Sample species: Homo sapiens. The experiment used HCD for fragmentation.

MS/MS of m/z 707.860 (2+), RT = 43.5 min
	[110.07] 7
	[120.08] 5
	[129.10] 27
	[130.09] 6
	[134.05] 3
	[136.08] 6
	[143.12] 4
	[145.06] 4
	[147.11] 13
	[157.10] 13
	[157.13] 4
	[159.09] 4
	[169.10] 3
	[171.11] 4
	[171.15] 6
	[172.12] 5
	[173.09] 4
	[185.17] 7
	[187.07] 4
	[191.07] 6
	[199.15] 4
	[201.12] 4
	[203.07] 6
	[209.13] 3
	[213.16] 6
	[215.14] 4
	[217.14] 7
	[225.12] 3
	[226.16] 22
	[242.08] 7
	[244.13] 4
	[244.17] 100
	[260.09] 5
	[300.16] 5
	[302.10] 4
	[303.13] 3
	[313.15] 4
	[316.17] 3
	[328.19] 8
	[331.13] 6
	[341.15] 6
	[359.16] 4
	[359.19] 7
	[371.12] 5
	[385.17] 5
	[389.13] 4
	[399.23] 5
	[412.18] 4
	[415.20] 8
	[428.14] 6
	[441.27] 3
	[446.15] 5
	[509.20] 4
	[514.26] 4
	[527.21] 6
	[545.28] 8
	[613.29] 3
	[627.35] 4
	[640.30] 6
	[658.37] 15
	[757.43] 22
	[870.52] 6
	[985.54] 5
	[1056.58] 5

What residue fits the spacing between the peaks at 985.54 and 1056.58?
Gap: 71.04 | Match: alanine (A) | Residue mass: 71.04

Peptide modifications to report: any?
No, none.

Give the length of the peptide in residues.
13 amino acid residues.

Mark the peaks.
y1 +K at 147.11 | y2 +P at 244.17 | y3 +D at 359.19 | y6 +VIW at 757.43 | y7 +I at 870.52 | y8 +D at 985.54 | y9 +A at 1056.58 | b2 +VG at 157.10 | b3 +S at 244.13 | b4 +D at 359.16 | y1-NH3 at 130.09 | y2-H2O at 226.16 | b4-H2O at 341.15 | b5-H2O at 412.18 | b6-H2O at 527.21 | b7-H2O at 640.30 | a2 at 129.10 | GS internal at 145.06 | IV-CO internal at 185.17 | DA internal at 187.07 | SD internal at 203.07 | IV internal at 213.16 | GSD-H2O internal at 242.08 | GSD internal at 260.09 | ADI internal at 300.16 | DAD internal at 302.10 | DIV internal at 328.19 | GSDA internal at 331.13 | SDAD internal at 389.13 | ADIV internal at 399.23 | IWD internal at 415.20 | DIVI internal at 441.27 | immonium W at 159.09

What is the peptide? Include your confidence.
#1 VGSDADIVIWDPK: 90%

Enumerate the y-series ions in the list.
y1, y2, y3, y6, y7, y8 and y9.

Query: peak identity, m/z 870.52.
The signal at m/z 870.52 corresponds to y7, namely the last 7 residues (IVIWDPK), charge 1+.